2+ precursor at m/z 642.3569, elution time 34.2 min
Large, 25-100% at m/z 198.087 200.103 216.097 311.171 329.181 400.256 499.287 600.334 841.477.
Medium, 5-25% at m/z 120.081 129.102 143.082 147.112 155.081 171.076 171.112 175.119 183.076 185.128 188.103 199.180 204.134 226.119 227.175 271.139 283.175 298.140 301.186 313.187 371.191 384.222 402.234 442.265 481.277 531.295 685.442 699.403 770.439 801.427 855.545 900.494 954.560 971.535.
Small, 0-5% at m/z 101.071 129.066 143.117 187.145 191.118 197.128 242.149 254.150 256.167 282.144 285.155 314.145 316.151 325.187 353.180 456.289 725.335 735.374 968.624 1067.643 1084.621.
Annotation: 101.071 = immonium Q, 129.102 = y1-H2O, 147.112 = y1, 183.076 = b2-NH3, 200.103 = b2, 204.134 = y2, 254.150 = PVG internal, 271.139 = VGN internal, 313.187 = b3, 384.222 = b4, 400.256 = y4, 531.295 = y5, 801.427 = y8, 900.494 = y9, 971.535 = y10, 1084.621 = y11
Proposed sequence: AQLAVGNVMPVGK
Estimated probability: 90%
Alternative assignments: n/a
Mods: none
Calculated monoisotopic mass: 1282.7067 Da
Mass error: -5.8 ppm
Explained intensity: 25%
Bonds covered: 8 of 12
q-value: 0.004
Measured neutral mass: 1282.699 Da
Order not shown by the fragments: A1-Q2, G6-V8, P10-V11

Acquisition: In terms of species, the sample is from Prorocentrum donghaiense. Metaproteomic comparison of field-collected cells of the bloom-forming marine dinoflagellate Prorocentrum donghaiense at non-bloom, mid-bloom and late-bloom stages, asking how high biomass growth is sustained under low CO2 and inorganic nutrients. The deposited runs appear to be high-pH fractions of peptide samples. Sample details: material: cells (field phytoplankton); setting: coastal sea, dinoflagellate bloom area; extract: tryptic peptides, high-pH reversed-phase fraction. Enzymatic digestion was performed using trypsin. Instrument = Q Exactive HF; fragmentation = HCD.